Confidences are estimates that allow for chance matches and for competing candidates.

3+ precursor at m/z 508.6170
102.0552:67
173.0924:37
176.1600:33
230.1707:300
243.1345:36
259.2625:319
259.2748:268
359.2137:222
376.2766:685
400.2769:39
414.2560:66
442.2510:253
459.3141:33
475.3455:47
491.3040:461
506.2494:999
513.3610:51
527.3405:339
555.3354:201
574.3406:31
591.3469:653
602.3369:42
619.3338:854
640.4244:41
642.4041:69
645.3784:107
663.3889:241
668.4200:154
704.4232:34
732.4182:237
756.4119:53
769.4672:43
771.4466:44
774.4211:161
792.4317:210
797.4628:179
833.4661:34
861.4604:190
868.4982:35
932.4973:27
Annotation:
y1 376.2766
y2 491.3040
y4 663.3889
y5 792.4317
b1 359.2137
b2 506.2494
b3 619.3338
b4 732.4182
b5 861.4604
b6 932.4973
y3-18 574.3406
y4-18 645.3784
y5-18 774.4211
b2-64 442.2510
b3-64 555.3354
b4-64 668.4200
b5-64 797.4628
b6-64 868.4982
a4 704.4232
a5 833.4661
AT internal 173.0924
LE internal 243.1345
E immonium 102.0552
tag ion 230.1707
Potential peptides:
1. [TMT6plex]-EM[Oxidation]ILEATDK[TMT6plex] 99%
PTMs: a TMT 6/10/11-plex tag on the N-terminus, oxidation on M2 and a TMT 6/10/11-plex tag on K9; Formula: C60[13C]8H116N12[15N]2O22S; Calculated monoisotopic mass: 1522.8318 Da; Precursor error: -1.8 ppm; Bond coverage: 8 of 8; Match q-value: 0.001; Protein: Fumarate hydratase class II (fumC, P07343); Protein positions: 211-219; Observed mass: 1522.829 Da

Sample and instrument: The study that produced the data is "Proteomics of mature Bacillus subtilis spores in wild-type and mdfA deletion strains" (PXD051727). The sample was obtained from Bacillus subtilis PY79. Conditions of this sample: strain: PY79; material: mature spores; extract: high pH reversed-phase peptide fraction; fraction: 1. Protein digestion was performed with trypsin. The mass spectrometer was Orbitrap Fusion.